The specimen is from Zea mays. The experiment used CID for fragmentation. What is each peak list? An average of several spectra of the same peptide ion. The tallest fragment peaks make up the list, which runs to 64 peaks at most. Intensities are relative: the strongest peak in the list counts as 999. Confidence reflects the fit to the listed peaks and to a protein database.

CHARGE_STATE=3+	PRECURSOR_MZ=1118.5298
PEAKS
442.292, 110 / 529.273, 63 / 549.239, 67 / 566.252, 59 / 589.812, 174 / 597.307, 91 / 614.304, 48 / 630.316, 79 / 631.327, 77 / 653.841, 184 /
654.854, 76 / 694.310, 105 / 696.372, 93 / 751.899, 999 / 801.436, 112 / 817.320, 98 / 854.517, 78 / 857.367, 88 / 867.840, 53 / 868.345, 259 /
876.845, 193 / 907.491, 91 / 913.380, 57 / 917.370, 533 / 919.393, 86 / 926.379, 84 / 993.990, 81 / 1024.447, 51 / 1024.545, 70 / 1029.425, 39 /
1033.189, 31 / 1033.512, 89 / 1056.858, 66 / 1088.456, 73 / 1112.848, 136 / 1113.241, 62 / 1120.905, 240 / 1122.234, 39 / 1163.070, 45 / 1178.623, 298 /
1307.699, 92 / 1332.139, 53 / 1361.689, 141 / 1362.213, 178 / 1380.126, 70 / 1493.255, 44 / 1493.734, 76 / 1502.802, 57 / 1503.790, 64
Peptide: TYGPFGAYGDGDDTSFTVPVQPGSGAIVGFFAR (strong)
Modified residues: none; Calculated mass: 3352.5677 Da; Backbone bonds with an ion: 11 of 32
Ions assigned:
b5	566.252
y12²⁺	589.812
y5	597.307
y13²⁺	653.841
b7	694.310
y6	696.372
y15²⁺	751.899
y16²⁺	801.436
b8	857.367
y10	1024.545
b10	1029.425
parent-NH3³⁺	1112.848
y23²⁺	1163.070
y12	1178.623
y15	1502.802
y15 iso1	1503.790